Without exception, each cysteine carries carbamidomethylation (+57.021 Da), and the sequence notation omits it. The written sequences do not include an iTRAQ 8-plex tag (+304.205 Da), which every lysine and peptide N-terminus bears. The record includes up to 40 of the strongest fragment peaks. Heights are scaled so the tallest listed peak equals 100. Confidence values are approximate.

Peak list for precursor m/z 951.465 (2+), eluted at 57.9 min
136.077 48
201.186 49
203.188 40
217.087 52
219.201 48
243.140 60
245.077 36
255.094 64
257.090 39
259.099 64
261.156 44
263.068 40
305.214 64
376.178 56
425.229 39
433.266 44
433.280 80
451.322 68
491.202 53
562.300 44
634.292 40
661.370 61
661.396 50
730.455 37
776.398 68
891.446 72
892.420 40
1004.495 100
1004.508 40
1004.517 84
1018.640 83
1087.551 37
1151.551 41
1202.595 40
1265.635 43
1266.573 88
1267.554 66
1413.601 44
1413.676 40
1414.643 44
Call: QEVDDLM(+15.99)DFIDEI, secure, 99%
Formula: C75[13C]7H128N17[15N]O31S
Calculated mass: 1900.8919 Da
Share of listed intensity explained: 30%
Taxon: Arachis hypogaea
Precursor neutral mass: 1900.915 Da
Assigned peaks: b8 at 1266.57; b6 at 1004.52; b5 at 891.45; b4 at 776.40; intact tag at 305.21; b3 at 661.37; y3 at 376.18; b1 at 433.27; b7 at 1151.55; b9 at 1413.68; b7-CH4SO at 1087.55

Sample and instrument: organism=Arachis hypogaea. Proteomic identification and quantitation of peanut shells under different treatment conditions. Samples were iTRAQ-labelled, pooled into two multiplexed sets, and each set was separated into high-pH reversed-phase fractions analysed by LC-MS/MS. The sample: run type: fraction series; material: shell; extract: high-pH reversed-phase peptide fraction; itraq channels: mixed treatment conditions. The proteins were cleaved with trypsin. Analysis was carried out on TripleTOF 5600.